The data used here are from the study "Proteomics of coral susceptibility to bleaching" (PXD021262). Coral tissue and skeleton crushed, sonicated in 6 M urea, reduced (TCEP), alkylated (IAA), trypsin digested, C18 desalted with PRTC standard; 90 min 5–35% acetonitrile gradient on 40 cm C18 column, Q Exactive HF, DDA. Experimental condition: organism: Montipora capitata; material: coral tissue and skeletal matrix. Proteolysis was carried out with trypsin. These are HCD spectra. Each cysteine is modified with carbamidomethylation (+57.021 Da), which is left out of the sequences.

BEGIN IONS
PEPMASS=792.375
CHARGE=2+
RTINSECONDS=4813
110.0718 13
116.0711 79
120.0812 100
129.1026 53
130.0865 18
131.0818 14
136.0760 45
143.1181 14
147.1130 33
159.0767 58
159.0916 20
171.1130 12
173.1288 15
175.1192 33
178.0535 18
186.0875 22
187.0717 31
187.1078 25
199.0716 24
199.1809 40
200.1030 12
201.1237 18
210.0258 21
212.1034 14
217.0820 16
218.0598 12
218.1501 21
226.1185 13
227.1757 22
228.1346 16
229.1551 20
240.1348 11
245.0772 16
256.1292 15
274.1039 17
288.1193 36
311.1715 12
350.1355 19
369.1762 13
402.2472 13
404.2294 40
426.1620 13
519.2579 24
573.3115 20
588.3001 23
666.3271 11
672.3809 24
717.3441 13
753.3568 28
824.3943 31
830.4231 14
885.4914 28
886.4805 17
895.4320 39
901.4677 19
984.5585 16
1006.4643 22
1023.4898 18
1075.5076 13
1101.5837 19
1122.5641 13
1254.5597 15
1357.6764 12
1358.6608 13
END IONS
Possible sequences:
1. TGESSVQAASFDWAK [0.99]
Backbone bonds with an ion: 12 of 14; Observed mass: 1582.735 Da; Stretches of unproven order: T1-G2
Explained peaks: 120.0812 [imm. F], 129.1026 [y1-18], 130.0865 [y1-17], 131.0818 [a2], 147.1130 [y1], 159.0767 [b2], 159.0916 [imm. W], 201.1237 [y2-17], 218.1501 [y2], 274.1039 [internal GES], 288.1193 [b3], 350.1355 [internal SFD], 404.2294 [y3], 519.2579 [y4], 666.3271 [y5], 753.3568 [y6], 824.3943 [y7], 895.4320 [y8], 1006.4643 [y9-17], 1023.4898 [y9], 1122.5641 [y10]